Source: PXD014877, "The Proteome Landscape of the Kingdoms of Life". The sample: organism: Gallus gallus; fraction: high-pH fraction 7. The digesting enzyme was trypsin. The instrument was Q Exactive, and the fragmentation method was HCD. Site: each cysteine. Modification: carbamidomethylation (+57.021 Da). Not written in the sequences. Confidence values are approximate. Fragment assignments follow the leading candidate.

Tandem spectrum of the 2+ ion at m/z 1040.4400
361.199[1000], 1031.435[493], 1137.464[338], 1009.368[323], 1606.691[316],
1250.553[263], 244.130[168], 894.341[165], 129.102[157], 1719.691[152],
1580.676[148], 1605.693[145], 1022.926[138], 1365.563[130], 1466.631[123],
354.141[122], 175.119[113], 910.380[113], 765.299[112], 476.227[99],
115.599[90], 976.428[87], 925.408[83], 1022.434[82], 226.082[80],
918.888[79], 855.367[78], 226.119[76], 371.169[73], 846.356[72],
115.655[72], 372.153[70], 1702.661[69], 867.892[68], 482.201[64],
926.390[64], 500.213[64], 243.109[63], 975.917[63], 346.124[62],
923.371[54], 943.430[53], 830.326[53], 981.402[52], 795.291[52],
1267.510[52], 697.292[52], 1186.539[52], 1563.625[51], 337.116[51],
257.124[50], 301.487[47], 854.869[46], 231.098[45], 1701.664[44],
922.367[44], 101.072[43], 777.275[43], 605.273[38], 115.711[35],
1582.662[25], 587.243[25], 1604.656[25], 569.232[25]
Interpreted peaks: 175.119 [y1], 361.199 [y2], 476.227 [y3], 605.273 [y4], 765.299 [y5], 894.341 [y6], 1009.368 [y7], 1137.464 [y8], 569.232 [y8²⁺], 1250.553 [y9], 1365.563 [y10], 1466.631 [y11], 1580.676 [y12], 854.869 [y13²⁺], 918.888 [y14²⁺], 975.917 [y15²⁺], 372.153 [b3], 500.213 [b4], 830.326 [b7], 943.430 [b8], 1186.539 [b10], 1604.656 [b13], 1719.691 [b14], 1563.625 [y12-NH3], 846.356 [y13-NH3²⁺], 910.380 [y14-NH3²⁺], 226.082 [b2-H2O], 354.141 [b3-H2O], 482.201 [b4-H2O], 697.292 [b6-H2O], 925.408 [b8-H2O], 926.390 [b8-NH3], 1701.664 [b14-H2O], 1702.661 [b14-NH3], 1031.435 [precursor-H2O²⁺], 243.109 [int(NQ)], 244.130 [int(KD)], 257.124 [int(QQ)], 371.169 [int(NQQ)], 101.072 [imm. Q], 855.367 [y13²⁺ 13C]
Candidates: {"ENQQNTDIKDECEDWR": "firm"}
Elemental formula: C83H126N26O35S; Theoretical neutral mass: 2078.8600 Da; Precursor error: +2.6 ppm; Bond coverage: 15 of 15; Measured neutral mass: 2078.865 Da